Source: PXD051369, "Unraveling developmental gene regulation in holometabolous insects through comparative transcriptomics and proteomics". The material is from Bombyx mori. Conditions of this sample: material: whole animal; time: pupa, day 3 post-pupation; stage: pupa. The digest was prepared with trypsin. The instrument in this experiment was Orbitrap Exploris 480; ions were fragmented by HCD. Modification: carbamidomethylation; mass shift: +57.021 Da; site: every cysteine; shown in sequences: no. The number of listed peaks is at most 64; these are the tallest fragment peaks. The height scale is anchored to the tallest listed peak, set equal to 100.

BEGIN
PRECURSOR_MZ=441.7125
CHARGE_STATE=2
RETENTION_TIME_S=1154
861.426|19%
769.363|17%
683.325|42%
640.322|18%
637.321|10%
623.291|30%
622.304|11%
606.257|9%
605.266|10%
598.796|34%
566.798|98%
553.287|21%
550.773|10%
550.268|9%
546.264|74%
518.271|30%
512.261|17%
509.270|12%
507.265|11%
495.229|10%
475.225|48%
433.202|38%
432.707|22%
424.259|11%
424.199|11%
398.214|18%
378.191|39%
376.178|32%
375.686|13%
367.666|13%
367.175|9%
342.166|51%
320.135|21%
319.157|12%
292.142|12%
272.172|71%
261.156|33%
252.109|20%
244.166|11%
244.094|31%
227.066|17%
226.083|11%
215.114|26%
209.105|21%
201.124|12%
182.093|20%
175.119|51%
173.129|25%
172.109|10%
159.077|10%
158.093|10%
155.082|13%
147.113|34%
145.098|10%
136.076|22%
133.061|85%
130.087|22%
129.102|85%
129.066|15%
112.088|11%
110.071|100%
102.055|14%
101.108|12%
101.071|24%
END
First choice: QAHAGGGER [almost certain]
Modifications: none
Molecular formula: C34H55N15O13
Theoretical neutral mass: 881.4104 Da
Cleavages seen: 4 of 8
Peptide ends: one end was not made by the enzyme
Residues the ladder does not order: Q1-A2, G5-E8
Peak assignments: [(101.071, "a1"), (102.055, "imm. E"), (110.071, "imm. H"), (112.088, "imm. R-17"), (158.093, "y1-17"), (172.109, "a2"), (175.119, "y1"), (182.093, "b2-18"), (226.083, "int(GGE-18)"), (244.094, "int(GGE)"), (319.157, "b3-18"), (320.135, "b3-17"), (342.166, "y7^2"), (432.707, "parent-18^2"), (433.202, "parent-17^2"), (475.225, "y5"), (546.264, "y6"), (683.325, "y7")]